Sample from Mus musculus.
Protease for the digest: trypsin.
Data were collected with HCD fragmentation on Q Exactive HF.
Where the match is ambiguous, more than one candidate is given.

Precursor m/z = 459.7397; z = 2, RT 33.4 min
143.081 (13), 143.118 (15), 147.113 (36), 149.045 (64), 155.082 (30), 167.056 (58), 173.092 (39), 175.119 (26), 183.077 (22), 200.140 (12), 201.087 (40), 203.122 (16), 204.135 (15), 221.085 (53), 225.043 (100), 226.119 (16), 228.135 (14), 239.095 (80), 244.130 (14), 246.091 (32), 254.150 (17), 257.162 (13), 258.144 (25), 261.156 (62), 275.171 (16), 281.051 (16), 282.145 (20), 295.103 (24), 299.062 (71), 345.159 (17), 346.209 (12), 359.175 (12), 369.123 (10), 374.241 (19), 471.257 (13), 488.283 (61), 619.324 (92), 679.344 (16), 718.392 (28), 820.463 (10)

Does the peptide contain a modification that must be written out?
No modifications to list.

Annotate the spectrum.
147.11 = y1 +K; 261.16 = y2 +N; 374.24 = y3 +I; 488.28 = y4 +N; 619.32 = y5 +M; 718.39 = y6 +V; 201.09 = b2 +EA; 244.13 = y2-NH3; 471.26 = y4-NH3; 183.08 = b2-H2O; 282.15 = b3-H2O; 173.09 = a2; 345.16 = internal VMN; 359.18 = internal MNI

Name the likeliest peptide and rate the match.
EAVMNINK [confident, 99%]

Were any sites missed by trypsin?
No site was missed.

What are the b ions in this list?
b2.

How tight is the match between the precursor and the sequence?
Theory gives m/z 459.7393; the error is then +0.9 ppm.